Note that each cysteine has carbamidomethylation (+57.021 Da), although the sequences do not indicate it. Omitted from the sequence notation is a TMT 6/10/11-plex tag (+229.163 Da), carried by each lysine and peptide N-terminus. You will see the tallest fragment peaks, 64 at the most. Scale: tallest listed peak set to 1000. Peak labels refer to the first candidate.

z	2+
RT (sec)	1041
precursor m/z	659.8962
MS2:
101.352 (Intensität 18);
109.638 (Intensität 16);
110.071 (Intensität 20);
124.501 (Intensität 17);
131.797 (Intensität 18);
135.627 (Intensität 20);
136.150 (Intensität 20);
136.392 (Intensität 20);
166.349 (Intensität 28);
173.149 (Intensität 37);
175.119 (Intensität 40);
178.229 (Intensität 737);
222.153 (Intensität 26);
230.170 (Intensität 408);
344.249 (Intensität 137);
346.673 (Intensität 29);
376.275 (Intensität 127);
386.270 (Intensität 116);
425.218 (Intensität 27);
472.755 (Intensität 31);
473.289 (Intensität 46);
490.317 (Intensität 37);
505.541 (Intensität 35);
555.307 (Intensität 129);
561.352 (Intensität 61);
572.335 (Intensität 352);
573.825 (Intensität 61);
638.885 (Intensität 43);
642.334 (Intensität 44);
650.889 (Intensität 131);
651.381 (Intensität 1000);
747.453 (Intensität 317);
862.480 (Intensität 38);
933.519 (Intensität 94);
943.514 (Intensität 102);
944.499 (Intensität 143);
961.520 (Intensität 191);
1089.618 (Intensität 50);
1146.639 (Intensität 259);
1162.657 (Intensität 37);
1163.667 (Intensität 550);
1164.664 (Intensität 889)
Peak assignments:
mz,ion
230.170,intact tag
376.275,y1
386.270,b1
473.289,y2-NH3
490.317,y2
555.307,b3-NH3
561.352,y3
572.335,b3
642.334,b4-NH3
650.889,p-H2O++
651.381,p-NH3++
747.453,y5
862.480,y6
933.519,y7
943.514,b7
Best match: RADSVANK
Confidence: 99%
Molecular formula: C50[13C]8H101N15[15N]2O17 | Calculated monoisotopic mass: 1317.7770 Da | Mass error: +0.6 ppm | Backbone bonds with an ion: 6 of 7 | Residues whose order the peaks leave open: S4-V5

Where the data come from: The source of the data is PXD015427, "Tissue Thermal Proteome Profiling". Organism(s): Rattus norvegicus. Peptides were produced with trypsin as the protease. Fragmentation was carried out by HCD, with Q Exactive as the instrument.